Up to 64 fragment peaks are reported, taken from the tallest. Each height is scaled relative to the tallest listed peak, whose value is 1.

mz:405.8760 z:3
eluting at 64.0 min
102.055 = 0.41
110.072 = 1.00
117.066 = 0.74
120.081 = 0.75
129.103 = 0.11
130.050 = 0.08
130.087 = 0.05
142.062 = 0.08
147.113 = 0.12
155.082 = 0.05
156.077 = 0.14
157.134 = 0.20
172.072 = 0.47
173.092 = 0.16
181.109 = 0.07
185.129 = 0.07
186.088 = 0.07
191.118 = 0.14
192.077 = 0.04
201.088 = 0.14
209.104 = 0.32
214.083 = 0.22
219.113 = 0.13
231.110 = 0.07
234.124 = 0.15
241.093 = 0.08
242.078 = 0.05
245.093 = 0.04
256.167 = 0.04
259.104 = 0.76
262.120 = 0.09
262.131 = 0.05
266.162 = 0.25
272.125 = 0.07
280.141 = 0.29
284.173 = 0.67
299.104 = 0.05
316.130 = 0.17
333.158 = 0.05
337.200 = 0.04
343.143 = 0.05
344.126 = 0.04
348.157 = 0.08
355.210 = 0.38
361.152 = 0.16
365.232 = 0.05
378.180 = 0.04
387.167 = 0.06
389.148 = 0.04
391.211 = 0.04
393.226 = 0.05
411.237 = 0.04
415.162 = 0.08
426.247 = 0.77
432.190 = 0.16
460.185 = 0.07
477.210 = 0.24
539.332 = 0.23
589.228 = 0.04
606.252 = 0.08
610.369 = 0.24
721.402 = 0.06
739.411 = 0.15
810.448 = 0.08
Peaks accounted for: immonium E 102.055, immonium H 110.072, a1 117.066, immonium F 120.081, y1-H2O 129.103, y1-NH3 130.087, y1 147.113, internal AL-CO 157.134, internal AE-CO 173.092, internal AH-CO 181.109, internal AL 185.129, internal FA-CO 191.118, internal AE 201.088, internal AH 209.104, internal FA 219.113, a2 231.110, internal NF-CO 234.124, b2-H2O 241.093, b2-NH3 242.078, internal ALA 256.167, b2 259.104, internal NF 262.120, y2-H2O 266.162, internal AEA 272.125, internal AAH 280.141, y2 284.173, internal NFA 333.158, y3-H2O 337.200, internal FAE 348.157, y3 355.210, a3 378.180, b3-NH3 389.148, internal LAAH 393.226, y4 426.247, b4-NH3 460.185, b4 477.210, y5 539.332, b5-NH3 589.228, b5 606.252, y6 610.369, y7-H2O 721.402, y7 739.411, y8 810.448
Match: [Carbamidomethyl]-SNFAEALAAHK
Confidence in the match: moderate, 70%
Observed mass: 1214.606 Da

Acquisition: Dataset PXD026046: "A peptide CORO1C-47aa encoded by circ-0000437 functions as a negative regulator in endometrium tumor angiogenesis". The sample is from Homo sapiens. Experimental condition: strain: Ishikawa; material: cells; treatment: anti-HA immunoprecipitation. Proteolytic enzyme: trypsin. Tandem mass spectra were obtained on LTQ Orbitrap Elite by means of HCD fragmentation.